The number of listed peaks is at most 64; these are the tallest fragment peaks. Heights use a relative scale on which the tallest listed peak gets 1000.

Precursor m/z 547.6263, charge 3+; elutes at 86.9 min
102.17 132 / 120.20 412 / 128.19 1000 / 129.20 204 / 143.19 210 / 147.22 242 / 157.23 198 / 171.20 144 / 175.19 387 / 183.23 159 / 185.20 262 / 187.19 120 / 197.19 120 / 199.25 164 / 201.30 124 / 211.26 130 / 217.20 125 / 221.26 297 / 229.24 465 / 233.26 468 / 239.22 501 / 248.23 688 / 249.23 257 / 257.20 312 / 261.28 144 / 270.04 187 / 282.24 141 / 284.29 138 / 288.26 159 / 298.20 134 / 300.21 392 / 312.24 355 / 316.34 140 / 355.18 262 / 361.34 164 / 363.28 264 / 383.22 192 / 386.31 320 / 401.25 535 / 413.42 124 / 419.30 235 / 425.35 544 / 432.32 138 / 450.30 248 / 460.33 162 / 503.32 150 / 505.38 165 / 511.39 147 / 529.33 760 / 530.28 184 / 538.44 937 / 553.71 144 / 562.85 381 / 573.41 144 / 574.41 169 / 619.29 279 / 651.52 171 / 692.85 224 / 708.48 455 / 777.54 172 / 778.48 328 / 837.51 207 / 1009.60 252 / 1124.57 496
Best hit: [Acetyl]-ITFIDGDEGILLHR
Confidence: 0.85
Not ruled out: none found
Formula: C74H117N19O23
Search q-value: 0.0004
Order not fixed by the main ion series: I1-T2, G6-D7
Explained peaks: imm F 120.20, a1 128.19, y1 175.19, a2 229.24, b2-H2O 239.22, b2 257.20, y2 312.24, b3-H2O 386.31, y11^3 413.42, y7^2 419.30, y3 425.35, y9^2 505.38, y4 538.44, y10^2 562.85, y11^2 619.29, y5 651.52, y12^2 692.85, y6 708.48, y7 837.51, y9 1009.60, y10 1124.57

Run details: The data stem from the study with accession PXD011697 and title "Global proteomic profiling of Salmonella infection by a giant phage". Recorded for this sample: organism: Salmonella enterica serovar Typhimurium; material: cells; medium: M9CA medium with glucose. Protease used: trypsin. Measurements were performed with Orbitrap Fusion Lumos as the instrument. Low-resolution MS/MS; allow 0.5 m/z on fragment masses.